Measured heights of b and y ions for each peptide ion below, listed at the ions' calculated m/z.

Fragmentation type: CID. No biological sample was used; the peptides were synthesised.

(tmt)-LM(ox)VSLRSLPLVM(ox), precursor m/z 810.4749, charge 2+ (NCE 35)
265.12   3 <y2>,
343.25   8 <b1>,
378.21   5 <y3>,
473.29   4 <b6++>,
475.26   18 <y4>,
490.29   3 <b2>,
516.81   2 <b7++>,
573.35   9 <b8++>,
588.34   2 <y5>,
589.36   4 <b3>,
621.88   5 <b9++>,
675.37   12 <y6>,
676.39   4 <b4>,
678.42   36 <b10++>,
727.95   100 <b11++>,
789.47   8 <b5>,
831.48   2 <y7>,
944.56   3 <y8>,
945.58   2 <b6>,
1031.59   7 <y9>,
1032.61   5 <b7>,
1130.66   5 <y10>,
1145.69   24 <b8>,
1277.70   6 <y11>,
1355.83   4 <b10>,
1454.90   3 <b11>

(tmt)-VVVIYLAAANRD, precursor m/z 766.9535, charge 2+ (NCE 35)
290.15   2 <y2>,
329.24   51 <b1>,
404.19   3 <y3>,
428.31   63 <b2>,
447.23   1 <y8++>,
475.23   9 <y4>,
503.77   3 <y9++>,
527.38   70 <b3>,
546.26   19 <y5>,
553.30   2 <y10++>,
602.84   3 <y11++>,
617.30   31 <y6>,
640.46   65 <b4>,
700.43   100 <b11++>,
730.38   45 <y7>,
803.52   56 <b5>,
893.45   72 <y8>,
916.61   35 <b6>,
987.64   33 <b7>,
1006.53   71 <y9>,
1058.68   19 <b8>,
1105.60   71 <y10>,
1129.72   8 <b9>,
1204.67   98 <y11>,
1243.76   3 <b10>

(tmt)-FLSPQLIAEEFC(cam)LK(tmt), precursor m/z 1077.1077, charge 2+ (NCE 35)
376.28   12 <y1>,
377.24   20 <b1>,
489.36   8 <y2>,
490.32   25 <b2>,
577.35   41 <b3>,
649.39   13 <y3>,
674.41   3 <b4>,
788.93   4 <y11++>,
796.46   29 <y4>,
802.47   20 <b5>,
888.99   1 <y13++>,
915.55   37 <b6>,
925.50   26 <y5>,
1028.63   50 <b7>,
1054.54   39 <y6>,
1099.67   11 <b8>,
1125.58   66 <y7>,
1228.71   15 <b9>,
1238.67   37 <y8>,
1351.75   15 <y9>,
1357.76   21 <b10>,
1479.81   7 <y10>,
1504.82   10 <b11>,
1576.86   100 <y11>,
1663.89   42 <y12>,
1664.86   20 <b12>,
1776.98   23 <y13>,
1777.94   16 <b13>